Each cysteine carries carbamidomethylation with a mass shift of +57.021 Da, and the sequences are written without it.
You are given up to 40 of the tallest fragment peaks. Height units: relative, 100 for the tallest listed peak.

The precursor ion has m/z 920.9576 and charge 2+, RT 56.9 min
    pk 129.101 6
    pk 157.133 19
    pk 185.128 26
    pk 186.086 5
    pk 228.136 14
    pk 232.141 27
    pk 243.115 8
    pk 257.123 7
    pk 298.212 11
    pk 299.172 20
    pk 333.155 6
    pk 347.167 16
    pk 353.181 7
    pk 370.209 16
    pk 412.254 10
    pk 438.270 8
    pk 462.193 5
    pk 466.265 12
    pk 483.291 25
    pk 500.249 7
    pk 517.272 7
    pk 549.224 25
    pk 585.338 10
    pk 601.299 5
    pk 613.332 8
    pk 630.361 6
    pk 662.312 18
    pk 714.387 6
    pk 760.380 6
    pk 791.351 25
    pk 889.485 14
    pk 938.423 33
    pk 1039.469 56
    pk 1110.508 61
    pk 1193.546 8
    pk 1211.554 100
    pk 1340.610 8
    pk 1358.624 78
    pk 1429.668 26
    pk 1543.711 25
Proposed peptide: ALLNAFTATFELSDDGR
How sure: confident
Elemental formula: C81H125N21O28
Explained intensity: 87%
Bond coverage: 14 of 16
Precursor neutral mass: 1839.901 Da
Fragment matches: a2 157.133, b2 185.128, internal NA 186.086, internal LN 228.136, y2 232.141, b3 298.212, internal LNA 299.172, internal NAF 333.155, y3 347.167, b4 412.254, y4 462.193, b5-NH3 466.265, b5 483.291, y5 549.224, b6-NH3 613.332, b6 630.361, y6 662.312, b7-NH3 714.387, y7 791.351, y8 938.423, y9 1039.469, y10 1110.508, y11-H2O 1193.546, y11 1211.554, y12-H2O 1340.610, y12 1358.624, y13 1429.668, y14 1543.711

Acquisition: The peptide ions were fragmented by HCD. Origin: chemical peptide synthesis.